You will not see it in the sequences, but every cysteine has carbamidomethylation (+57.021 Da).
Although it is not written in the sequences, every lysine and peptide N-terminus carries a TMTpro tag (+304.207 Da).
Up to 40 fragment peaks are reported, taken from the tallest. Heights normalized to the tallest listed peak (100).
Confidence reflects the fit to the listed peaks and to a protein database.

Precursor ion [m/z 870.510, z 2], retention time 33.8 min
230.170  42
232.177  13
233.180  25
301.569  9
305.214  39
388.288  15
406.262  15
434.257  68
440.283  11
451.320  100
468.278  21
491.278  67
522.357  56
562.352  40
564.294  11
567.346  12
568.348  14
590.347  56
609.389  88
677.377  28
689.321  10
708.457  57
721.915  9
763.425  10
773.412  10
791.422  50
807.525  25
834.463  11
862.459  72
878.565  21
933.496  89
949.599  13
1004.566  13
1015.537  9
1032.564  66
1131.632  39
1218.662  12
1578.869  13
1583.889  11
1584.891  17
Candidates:
  EGVSNAAVVSAK (99%)
PTMs: only the fixed ones; Formula: C63[13C]14H132N16[15N]4O24; Monoisotopic mass: 1739.0074 Da; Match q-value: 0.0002; Neutral mass: 1739.005 Da
Peak identities:
230.170  42 unknown
232.177  13 unknown
233.180  25 unknown
301.569  9 unknown
305.214  39 intact tag
388.288  15 unknown
406.262  15 a1
434.257  68 b1
440.283  11 unknown
451.320  100 y1
468.278  21 unknown
491.278  67 b2
522.357  56 y2
562.352  40 a3
564.294  11 unknown
567.346  12 unknown
568.348  14 unknown
590.347  56 b3
609.389  88 y3
677.377  28 b4
689.321  10 unknown
708.457  57 y4
721.915  9 unknown
763.425  10 a5
773.412  10 b5-H2O
791.422  50 b5
807.525  25 y5
834.463  11 a6
862.459  72 b6
878.565  21 y6
933.496  89 b7
949.599  13 y7
1004.566  13 a8
1015.537  9 b8-NH3
1032.564  66 b8
1131.632  39 b9
1218.662  12 b10
1578.869  13 unknown
1583.889  11 unknown
1584.891  17 unknown

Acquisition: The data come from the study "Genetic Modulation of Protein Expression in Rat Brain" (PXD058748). Sample species: Rattus norvegicus. The sample: material: whole brain. The proteins were cleaved with trypsin. MS/MS on Orbitrap Fusion, fragmentation by HCD.